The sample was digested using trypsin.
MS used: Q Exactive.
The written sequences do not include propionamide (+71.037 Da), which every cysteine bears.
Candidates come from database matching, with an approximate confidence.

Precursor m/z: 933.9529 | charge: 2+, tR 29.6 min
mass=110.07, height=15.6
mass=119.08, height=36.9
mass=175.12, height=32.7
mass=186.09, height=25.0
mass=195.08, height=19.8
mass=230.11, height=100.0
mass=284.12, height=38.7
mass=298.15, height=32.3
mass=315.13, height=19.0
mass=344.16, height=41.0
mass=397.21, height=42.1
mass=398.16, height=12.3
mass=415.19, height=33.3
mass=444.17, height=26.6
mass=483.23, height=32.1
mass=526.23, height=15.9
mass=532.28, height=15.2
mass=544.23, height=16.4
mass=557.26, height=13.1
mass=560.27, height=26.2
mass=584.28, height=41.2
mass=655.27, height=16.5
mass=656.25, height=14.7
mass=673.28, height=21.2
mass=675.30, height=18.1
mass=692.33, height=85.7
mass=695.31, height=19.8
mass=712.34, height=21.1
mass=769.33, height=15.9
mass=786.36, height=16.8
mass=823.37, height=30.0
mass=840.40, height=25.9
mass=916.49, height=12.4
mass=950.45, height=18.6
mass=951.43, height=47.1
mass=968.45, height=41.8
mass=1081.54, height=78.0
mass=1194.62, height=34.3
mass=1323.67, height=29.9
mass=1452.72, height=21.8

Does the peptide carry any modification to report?
None.

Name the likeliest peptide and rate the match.
TQNAEEIIQQQTGGAHAA
Assignment confidence: 99%

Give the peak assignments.
110.07 [imm(H)], 186.09 [NA internal], 230.11 [b2], 298.15 [y3], 315.13 [NAE internal], 344.16 [b3], 398.16 [b4-NH3], 415.19 [b4], 444.17 [NAEE internal], 483.23 [y6], 526.23 [b5-H2O], 544.23 [b5], 584.28 [y7], 655.27 [b6-H2O], 656.25 [b6-NH3], 673.28 [b6], 695.31 [y8-NH3], 712.34 [y8], 769.33 [b7-NH3], 786.36 [b7], 823.37 [y9-NH3], 840.40 [y9], 950.45 [y10-H2O], 951.43 [y10-NH3], 968.45 [y10], 1081.54 [y11], 1194.62 [y12], 1323.67 [y13], 1452.72 [y14]

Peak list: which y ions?
y3, y6, y7, y8, y9, y10, y11, y12, y13 and y14.

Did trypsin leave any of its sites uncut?
None were missed.

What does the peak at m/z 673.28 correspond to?
Identity of m/z 673.28: b6 - the first 6 residues (TQNAEE), charge 1+.